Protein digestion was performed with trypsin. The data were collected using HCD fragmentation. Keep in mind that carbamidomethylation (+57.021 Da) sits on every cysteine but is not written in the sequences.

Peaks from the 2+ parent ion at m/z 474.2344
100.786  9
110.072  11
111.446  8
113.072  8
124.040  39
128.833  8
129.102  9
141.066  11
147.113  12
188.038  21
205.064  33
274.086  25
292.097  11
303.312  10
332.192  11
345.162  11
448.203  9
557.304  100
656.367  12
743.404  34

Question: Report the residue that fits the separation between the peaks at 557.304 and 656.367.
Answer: gap=99.063; residue=valine (V); residue mass=99.068

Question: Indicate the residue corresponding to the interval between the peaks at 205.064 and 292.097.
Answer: The gap equals 87.033 and corresponds to serine (S), which has a residue mass of 87.032.

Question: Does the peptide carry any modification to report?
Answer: Yes, record oxidation on M2.

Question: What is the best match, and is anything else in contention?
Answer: {"GM[+15.9949]SVPQGQK": "firm, 99%"}

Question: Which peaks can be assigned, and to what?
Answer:
y5	557.304
y7	743.404
b2	205.064
b3-H2O	274.086
y6	656.367
y1	147.113
y3	332.192
b3	292.097
b2-CH4SO	141.066
y1-H2O	129.102